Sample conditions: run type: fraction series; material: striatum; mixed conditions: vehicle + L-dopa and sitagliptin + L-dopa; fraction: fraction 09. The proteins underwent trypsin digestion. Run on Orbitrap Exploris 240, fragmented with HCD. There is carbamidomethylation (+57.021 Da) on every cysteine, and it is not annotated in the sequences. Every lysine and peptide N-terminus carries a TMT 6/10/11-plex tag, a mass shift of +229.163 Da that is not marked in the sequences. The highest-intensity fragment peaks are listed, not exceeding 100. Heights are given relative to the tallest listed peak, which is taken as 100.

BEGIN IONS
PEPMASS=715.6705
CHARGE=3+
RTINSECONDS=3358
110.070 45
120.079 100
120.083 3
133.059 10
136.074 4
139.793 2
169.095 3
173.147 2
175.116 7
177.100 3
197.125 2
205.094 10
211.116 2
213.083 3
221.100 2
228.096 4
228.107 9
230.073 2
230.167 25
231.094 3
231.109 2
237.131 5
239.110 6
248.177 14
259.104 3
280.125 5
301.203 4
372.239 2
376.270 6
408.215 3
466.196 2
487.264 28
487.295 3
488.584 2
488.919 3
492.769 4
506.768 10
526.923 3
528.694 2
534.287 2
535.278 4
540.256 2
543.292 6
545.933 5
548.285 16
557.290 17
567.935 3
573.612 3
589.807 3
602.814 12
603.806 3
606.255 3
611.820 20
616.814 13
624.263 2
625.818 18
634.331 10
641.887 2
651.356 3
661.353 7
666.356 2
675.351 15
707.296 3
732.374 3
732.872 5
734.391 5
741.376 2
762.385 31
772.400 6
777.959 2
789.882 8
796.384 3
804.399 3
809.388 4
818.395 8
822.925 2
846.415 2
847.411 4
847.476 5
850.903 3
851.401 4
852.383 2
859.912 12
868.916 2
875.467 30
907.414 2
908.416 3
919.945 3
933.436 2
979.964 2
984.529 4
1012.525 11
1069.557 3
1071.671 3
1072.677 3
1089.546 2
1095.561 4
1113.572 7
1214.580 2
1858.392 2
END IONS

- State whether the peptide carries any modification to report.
  None to report.

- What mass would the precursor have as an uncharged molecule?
  Take the m/z, subtract 1.00728, multiply what remains by 3, and you get 2143.990 Da.

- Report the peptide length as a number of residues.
  Length: 18 residues.

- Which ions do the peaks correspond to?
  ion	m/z
Imm-H	110.07
Imm-F	120.08
y2	133.06
internal-FG-CO	177.10
internal-FG	205.09
internal-HT-CO	211.12
internal-TE-H2O	213.08
internal-HT-H2O	221.10
internal-ND	230.07
whole tag	230.17
internal-TE	231.09
internal-HV	237.13
internal-HT	239.11
y3	280.13
b1	301.20
b2	372.24
internal-HVND	466.20
b3	487.26
b7²⁺	506.77
b8-H2O²⁺	548.29
b8²⁺	557.29
b9-H2O²⁺	616.81
b9²⁺	625.82
b4	634.33
b10²⁺	675.35
b11²⁺	732.37
b11²⁺ 13C	732.87
a5	734.39
b5	762.39
b12²⁺	789.88
b13-H2O²⁺	809.39
b13²⁺	818.40
a6	847.48
b14-H2O²⁺	859.91
b14²⁺	868.92
b6	875.47
b15²⁺	933.44
a7	984.53
b7	1012.53
b8-H2O	1095.56
b8	1113.57

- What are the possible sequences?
  AADFQLHTHVNDGTEFGG, probability 0.99

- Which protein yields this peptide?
  Non-selective voltage-gated ion channel VDAC3 (Vdac3, Q60931), residues 175 to 192.

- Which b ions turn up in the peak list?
  b1, b2, b3, b4, b5, b6, b7, b8, b9, b10, b11, b12, b13, b14 and b15.